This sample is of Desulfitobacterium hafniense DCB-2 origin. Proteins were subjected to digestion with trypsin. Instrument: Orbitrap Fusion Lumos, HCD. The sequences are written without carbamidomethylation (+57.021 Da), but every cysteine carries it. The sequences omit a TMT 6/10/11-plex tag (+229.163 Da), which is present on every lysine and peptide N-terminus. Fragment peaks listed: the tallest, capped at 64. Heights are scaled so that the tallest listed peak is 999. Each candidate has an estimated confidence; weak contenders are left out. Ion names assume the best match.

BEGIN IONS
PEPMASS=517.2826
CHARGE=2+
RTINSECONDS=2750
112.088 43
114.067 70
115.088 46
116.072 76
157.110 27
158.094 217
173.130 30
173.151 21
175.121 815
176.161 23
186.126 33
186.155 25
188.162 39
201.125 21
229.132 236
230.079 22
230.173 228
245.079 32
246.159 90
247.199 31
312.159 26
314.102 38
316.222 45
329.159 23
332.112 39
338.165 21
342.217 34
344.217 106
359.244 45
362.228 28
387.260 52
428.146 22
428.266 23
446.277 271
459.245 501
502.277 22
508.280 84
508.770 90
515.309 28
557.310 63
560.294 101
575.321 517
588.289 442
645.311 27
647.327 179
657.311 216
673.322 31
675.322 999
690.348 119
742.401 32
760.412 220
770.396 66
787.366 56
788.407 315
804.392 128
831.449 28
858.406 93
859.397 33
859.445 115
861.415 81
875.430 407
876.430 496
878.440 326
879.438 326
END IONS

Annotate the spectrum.
imm. R-NH3 112.088, y1-H2O 157.110, y1-NH3 158.094, internal-SI-CO 173.130, y1 175.121, internal-SI 201.125, y2-NH3 229.132, tag ion 230.173, internal-DE 245.079, y2 246.159, internal-DES-H2O 314.102, a1 316.222, internal-DES 332.112, y3-NH3 342.217, b1 344.217, y3 359.244, y4-H2O 428.266, y4 446.277, b2 459.245, parent-H2O^2 508.280, parent-NH3^2 508.770, y5-H2O 557.310, a3 560.294, y5 575.321, b3 588.289, a4 647.327, b4-H2O 657.311, y6-NH3 673.322, b4 675.322, y6 690.348, a5 760.412, b5-H2O 770.396, b5 788.407, a6 831.449, b6 859.445

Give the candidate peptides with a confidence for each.
NDESIAR
Certainty: secure
Next best: n/a

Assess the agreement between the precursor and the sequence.
Computed m/z 517.2774, giving +10.0 ppm error.

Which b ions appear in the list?
b1, b2, b3, b4, b5 and b6.

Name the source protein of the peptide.
Methyl-accepting chemotaxis sensory transducer (Dhaf_2177, B8FSK0), residues 136 to 142.